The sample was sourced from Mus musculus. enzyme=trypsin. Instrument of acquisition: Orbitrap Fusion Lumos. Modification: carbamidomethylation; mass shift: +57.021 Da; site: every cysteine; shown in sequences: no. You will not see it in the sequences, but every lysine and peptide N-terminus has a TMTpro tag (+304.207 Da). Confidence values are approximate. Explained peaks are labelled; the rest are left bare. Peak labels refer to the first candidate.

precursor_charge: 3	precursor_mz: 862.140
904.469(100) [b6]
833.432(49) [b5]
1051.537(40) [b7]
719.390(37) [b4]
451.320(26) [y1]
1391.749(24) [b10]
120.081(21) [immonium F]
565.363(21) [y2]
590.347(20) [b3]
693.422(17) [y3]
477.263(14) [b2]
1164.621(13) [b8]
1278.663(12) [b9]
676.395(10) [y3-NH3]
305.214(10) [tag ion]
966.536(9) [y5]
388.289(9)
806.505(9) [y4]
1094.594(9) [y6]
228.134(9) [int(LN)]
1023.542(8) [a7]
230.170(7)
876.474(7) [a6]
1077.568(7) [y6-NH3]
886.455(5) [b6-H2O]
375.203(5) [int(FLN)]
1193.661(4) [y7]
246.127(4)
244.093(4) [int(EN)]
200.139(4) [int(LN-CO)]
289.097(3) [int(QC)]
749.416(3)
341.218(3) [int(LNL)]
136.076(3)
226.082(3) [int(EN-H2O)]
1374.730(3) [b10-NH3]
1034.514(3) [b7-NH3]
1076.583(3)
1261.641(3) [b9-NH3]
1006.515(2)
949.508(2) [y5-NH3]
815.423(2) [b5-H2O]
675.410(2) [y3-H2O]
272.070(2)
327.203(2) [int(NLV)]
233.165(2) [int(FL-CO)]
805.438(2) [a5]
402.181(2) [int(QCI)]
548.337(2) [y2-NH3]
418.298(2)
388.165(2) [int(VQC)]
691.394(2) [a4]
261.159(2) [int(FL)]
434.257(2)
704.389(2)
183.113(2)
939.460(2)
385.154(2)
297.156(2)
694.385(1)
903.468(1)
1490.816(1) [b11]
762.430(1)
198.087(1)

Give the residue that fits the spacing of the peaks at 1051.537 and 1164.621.
The gap amounts to 113.084; the matching residue is leucine or isoleucine (L/I) at residue mass 113.084.

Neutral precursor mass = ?
2583.398 Da, from (m/z − 1.00728) × 3.

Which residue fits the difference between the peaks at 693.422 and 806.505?
For a gap of 113.083, the match is leucine or isoleucine (L/I), with residue mass 113.084.

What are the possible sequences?
GDLENAFLNLVQCIQNK [secure, 99%]

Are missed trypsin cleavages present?
None.

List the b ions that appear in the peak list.
b2, b3, b4, b5, b6, b7, b8, b9, b10 and b11.